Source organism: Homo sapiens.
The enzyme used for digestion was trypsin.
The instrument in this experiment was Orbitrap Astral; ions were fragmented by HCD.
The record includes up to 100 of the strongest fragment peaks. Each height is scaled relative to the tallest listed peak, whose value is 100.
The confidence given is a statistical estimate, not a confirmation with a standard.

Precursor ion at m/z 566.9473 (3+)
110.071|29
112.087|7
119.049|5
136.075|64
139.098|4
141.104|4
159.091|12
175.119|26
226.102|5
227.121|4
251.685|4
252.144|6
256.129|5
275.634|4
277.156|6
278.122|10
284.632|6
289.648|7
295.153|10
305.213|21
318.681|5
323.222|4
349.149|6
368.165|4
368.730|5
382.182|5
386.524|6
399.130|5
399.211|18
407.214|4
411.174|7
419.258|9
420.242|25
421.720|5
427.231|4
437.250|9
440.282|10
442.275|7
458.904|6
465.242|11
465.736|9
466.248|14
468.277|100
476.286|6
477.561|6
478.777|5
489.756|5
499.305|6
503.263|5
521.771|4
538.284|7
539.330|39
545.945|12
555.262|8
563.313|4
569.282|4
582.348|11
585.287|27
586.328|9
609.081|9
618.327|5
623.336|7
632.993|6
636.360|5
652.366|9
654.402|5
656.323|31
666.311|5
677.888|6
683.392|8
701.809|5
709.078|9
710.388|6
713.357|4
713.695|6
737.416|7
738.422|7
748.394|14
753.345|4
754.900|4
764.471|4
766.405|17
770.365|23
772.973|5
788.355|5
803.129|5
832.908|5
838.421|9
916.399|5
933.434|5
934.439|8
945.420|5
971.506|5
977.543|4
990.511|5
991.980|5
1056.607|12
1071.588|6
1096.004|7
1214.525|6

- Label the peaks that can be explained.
  175.119 → y1
399.211 → y3
585.287 → y4
656.323 → y5
770.365 → y6
933.434 → y7
468.277 → b1
652.366 → b3
766.405 → b4
295.153 → y2-NH3
382.182 → y3-NH3
284.632 → y4-NH3 2+
753.345 → y6-NH3
916.399 → y7-NH3
1214.525 → y10-NH3
748.394 → b4-H2O
440.282 → a1
349.149 → internal-YNA
411.174 → internal-WSH
110.071 → imm H
112.087 → imm R-NH3
136.075 → imm Y
159.091 → imm W
305.213 → tag ion

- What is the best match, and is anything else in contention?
  [TMTpro]-YPSNYNAWSHR
Estimated confidence: confident, 99%

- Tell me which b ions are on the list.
  b1, b3 and b4.

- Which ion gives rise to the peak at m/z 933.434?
  That peak, m/z 933.434, is y7: the last 7 residues (YNAWSHR), charge 1+.

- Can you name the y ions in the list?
  y1, y3, y4, y5, y6 and y7.